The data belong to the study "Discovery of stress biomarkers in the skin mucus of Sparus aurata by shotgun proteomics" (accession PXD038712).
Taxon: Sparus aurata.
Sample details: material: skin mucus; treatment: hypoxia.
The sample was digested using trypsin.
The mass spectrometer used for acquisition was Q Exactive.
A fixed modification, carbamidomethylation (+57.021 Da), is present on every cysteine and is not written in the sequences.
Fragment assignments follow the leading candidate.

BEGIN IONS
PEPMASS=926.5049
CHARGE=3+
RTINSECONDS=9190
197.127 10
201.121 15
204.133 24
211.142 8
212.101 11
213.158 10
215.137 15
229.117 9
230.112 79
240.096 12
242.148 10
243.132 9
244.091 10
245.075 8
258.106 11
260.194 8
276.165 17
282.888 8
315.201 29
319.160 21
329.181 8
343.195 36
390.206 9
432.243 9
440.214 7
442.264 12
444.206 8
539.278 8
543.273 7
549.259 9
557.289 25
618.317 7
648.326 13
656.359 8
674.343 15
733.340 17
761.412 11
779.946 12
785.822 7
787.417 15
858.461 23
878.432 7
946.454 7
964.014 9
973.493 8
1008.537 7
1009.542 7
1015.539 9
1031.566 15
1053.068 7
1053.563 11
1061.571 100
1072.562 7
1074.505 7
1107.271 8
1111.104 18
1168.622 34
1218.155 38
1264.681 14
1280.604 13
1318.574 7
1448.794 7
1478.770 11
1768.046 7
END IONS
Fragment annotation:
* 204.133 = y2 +GK
* 319.160 = y3 +D
* 432.243 = y4 +I
* 674.343 = y7 +GNA
* 858.461 = y9 +AL
* 973.493 = y10 +D
* 1072.562 = y11 +V
* 1061.571 = y21^2
* 1111.104 = y22^2 +V
* 1168.622 = y23^2 +D
* 1218.155 = y24^2 +V
* 230.112 = b3 +TGA
* 343.195 = b4 +I
* 442.264 = b5 +V
* 557.289 = b6 +D
* 656.359 = b7 +V
* 1053.068 = y21-NH3^2
* 212.101 = b3-H2O
* 539.278 = b6-H2O
* 315.201 = a4
* 197.127 = int(VP)
* 201.121 = int(ID-CO)
* 213.158 = int(IV)
* 215.137 = int(EL-CO)
* 229.117 = int(ID)
* 242.148 = int(GAI)
* 243.132 = int(EL)
* 1053.563 = y21-NH3^2 M+1
Peptide call: TGAIVDVPVGEELLGRVVDALGNAIDGK
Probability correct: 0.90
Other possibilities: none close
Modified residues: none | Calculated monoisotopic mass: 2776.4971 Da | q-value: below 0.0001 | Neutral mass: 2776.493 Da